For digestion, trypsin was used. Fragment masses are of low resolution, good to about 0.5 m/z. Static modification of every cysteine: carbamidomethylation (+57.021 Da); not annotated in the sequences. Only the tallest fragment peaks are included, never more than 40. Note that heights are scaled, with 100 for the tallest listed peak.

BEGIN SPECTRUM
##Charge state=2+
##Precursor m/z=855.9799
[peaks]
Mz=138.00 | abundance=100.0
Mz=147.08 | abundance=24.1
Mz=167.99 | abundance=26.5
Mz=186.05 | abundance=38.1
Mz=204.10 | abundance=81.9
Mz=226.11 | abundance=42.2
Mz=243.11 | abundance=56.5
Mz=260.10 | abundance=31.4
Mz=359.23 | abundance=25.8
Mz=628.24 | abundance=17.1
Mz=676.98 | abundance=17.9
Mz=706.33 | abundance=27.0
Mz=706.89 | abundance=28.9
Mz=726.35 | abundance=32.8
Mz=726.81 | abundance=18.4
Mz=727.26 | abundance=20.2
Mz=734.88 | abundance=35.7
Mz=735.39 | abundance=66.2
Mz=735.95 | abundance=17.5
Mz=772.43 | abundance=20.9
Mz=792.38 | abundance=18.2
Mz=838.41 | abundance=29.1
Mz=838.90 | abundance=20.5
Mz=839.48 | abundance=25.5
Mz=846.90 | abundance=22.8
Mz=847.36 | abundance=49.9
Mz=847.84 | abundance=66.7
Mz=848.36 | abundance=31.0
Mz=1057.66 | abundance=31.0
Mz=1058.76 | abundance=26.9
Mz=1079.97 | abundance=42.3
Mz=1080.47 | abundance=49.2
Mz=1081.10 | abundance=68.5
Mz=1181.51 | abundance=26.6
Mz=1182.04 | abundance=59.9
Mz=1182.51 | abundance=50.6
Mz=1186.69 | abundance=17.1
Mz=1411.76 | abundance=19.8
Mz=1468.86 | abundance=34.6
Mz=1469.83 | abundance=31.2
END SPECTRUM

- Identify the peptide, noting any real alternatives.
  NQGPQESVVRKEVLK
Reliability: 99%

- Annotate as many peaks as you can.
  y1 147.08, y2 260.10, y3 359.23, y6 772.43, y9 1057.66, y10 1186.69, y12 1411.76, y12++ 706.89, y13 1468.86, y13++ 735.39, b2 243.11, b12++ 676.98, b2-NH3 226.11, prec-H2O++ 847.36, prec-NH3++ 847.84, y13 iso1 1469.83

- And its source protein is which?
  Periplakin (PPL, O60437), residues 925 to 939.

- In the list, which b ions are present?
  b2 and b12.

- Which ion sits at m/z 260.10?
  The ion observed at m/z 260.10 is y2. It represents the last 2 residues (LK), charge 1+.